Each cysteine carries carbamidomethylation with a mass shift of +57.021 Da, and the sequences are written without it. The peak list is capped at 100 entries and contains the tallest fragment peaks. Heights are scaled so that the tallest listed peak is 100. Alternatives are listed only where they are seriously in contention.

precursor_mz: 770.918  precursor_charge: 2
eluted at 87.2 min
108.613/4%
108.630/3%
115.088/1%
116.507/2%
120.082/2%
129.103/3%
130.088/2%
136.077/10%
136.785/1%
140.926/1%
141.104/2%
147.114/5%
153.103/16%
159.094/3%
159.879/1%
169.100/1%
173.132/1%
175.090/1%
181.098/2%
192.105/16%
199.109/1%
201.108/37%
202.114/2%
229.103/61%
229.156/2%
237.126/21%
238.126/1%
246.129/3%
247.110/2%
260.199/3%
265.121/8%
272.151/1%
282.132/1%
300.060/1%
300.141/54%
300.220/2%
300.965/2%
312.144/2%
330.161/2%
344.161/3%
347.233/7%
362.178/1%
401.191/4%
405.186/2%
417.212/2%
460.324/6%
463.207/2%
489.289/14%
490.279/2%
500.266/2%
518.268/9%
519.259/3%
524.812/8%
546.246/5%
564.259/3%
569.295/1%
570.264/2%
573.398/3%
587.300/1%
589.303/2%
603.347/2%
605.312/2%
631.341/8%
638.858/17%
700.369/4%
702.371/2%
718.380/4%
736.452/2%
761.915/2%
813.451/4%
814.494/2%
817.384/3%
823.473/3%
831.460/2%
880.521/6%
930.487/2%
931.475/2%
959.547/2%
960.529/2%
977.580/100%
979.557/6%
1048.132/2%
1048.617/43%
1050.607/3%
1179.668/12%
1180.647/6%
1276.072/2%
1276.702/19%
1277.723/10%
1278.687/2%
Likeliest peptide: YTPMAPGSYLISIK (prob. 0.99)
Molecular formula: C72H113N15O20S; Bonds covered: 10 of 13; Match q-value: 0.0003; Source protein: Filamin-A (FLNA, P21333); Position in protein: 2487-2500; Organism: Homo sapiens; Observed mass: 1539.821 Da; Specificity: one end was not made by the enzyme; Stretches of unproven order: Y1-T2, G7-Y9
Fragment assignments:
147.114: y1+
260.199: y2+
347.233: y3+
460.324: y4+
573.398: y5+
880.521: y8+
977.580: y9+
489.289: y9++
1048.617: y10+
524.812: y10++
1179.668: y11+
1276.702: y12+
638.858: y12++
265.121: b2+
362.178: b3+
564.259: b5+
129.103: y1-H2O+
130.088: y1-NH3+
247.110: b2-H2O+
344.161: b3-H2O+
546.246: b5-H2O+
237.126: a2+
761.915: precursor-H2O++
141.104: AP-CO internal
169.100: AP internal
181.098: TP-H2O internal
199.109: TP internal
201.108: PM-CO internal
229.103: PM internal
300.141: PMA internal
401.191: TPMA internal
518.268: PGSYL internal
136.077: Imm-Y

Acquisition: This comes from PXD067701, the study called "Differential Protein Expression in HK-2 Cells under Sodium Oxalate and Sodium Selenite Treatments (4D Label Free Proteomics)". Sample origin: Homo sapiens. Conditions of this sample: strain: HK-2; material: cells. Digestion enzyme: trypsin. MS2 spectra: HCD, acquired on Q Exactive.